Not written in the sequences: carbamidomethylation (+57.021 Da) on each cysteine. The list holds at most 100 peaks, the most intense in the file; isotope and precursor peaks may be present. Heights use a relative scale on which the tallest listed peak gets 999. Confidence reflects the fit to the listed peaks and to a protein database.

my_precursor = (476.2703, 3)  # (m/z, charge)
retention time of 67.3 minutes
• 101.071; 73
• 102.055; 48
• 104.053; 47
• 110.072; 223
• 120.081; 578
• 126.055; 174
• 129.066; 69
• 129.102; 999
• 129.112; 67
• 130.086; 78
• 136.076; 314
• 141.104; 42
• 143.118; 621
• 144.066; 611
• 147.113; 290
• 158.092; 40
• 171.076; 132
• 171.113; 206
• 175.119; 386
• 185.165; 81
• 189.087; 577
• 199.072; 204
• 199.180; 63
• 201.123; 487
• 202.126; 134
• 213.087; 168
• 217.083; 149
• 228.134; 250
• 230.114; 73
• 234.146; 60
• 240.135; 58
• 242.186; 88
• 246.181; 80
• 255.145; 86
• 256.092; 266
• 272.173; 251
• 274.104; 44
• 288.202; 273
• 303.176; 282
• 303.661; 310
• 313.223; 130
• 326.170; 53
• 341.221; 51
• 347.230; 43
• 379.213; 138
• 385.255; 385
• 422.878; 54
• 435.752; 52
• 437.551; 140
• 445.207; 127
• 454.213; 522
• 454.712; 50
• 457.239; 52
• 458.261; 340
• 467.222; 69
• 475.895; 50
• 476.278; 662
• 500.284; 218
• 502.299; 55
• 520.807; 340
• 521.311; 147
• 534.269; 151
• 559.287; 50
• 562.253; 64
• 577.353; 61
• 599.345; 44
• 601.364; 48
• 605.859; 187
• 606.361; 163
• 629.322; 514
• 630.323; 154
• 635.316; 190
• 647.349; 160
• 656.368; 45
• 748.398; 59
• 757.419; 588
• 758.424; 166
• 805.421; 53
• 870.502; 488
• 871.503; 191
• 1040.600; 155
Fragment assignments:
175.12	y1
272.17	y2
385.26	y3
500.28	y4
629.32	y5
757.42	y6
379.21	y6^2
870.50	y7
435.75	y7^2
1040.60	y9
520.81	y9^2
577.35	y10^2
605.86	y11^2
217.08	b2
274.10	b3
158.09	y1-17
255.15	y2-17
199.07	b2-18
256.09	b3-18
189.09	a2
228.13	GIG internal
326.17	DIP internal
341.22	GIGI internal
102.06	imm E
129.11	imm R
521.31	y9^2 isotope
606.36	y11^2 isotope
630.32	y5 isotope
758.42	y6 isotope
871.50	y7 isotope
Top hit: DTGIGILKEDIPR
Conf.: 0.99
Elemental formula: C62H107N17O21
Matched intensity: 40%
Bonds covered: 10 of 12
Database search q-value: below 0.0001
Protein's organism: Streptococcus mutans

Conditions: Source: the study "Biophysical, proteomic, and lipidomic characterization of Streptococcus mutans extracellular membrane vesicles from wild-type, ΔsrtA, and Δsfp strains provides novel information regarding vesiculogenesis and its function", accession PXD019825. The sample comes from Streptococcus mutans serotype C. Sample details: material: cytoplasmic membrane; medium: Terleckyj defined medium; genotype: wild type. Protein cleavage by trypsin. Note that the instrument was Q Exactive HF.